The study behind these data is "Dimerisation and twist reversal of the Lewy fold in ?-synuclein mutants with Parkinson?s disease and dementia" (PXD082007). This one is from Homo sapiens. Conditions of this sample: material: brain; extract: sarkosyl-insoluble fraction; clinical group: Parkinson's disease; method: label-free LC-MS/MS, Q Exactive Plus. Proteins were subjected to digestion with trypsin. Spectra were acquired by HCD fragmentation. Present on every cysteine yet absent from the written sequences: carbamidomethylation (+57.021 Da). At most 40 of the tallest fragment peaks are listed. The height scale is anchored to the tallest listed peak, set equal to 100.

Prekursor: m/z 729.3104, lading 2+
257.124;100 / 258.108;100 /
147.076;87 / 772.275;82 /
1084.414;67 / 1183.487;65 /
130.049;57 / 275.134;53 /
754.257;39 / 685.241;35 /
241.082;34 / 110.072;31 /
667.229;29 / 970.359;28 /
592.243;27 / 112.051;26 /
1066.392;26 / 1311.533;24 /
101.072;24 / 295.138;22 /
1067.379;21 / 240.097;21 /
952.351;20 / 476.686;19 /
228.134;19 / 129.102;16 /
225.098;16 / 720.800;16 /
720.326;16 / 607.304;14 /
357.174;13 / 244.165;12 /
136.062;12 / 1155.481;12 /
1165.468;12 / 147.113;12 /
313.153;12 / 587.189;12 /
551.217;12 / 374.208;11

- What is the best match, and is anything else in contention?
  HSTEN(deam)DSPTNVQQ, 90%

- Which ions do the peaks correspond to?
  y1 at 147.076, y2 at 275.134, y3 at 374.208, b2 at 225.098, b6 at 685.241, b7 at 772.275, b9 at 970.359, b10 at 1084.414, b11 at 1183.487, b11(2+) at 592.243, b12 at 1311.533, y1-NH3 at 130.049, y2-H2O at 257.124, y2-NH3 at 258.108, y3-NH3 at 357.174, b6-H2O at 667.229, b7-H2O at 754.257, b9-H2O at 952.351, b9-H2O(2+) at 476.686, b10-H2O at 1066.392, b10-NH3 at 1067.379, b11-H2O at 1165.468, a11 at 1155.481, precursor-NH3(2+) at 720.800, int. VQ at 228.134, immonium Q at 101.072, immonium H at 110.072

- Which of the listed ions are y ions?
  y1, y2 and y3.

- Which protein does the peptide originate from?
  Protein farnesyltransferase/geranylgeranyltransferase type-1 subunit alpha (FNTA, P49354), residues 367 to 379.

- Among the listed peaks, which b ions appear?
  b2, b6, b7, b9, b10, b11 and b12.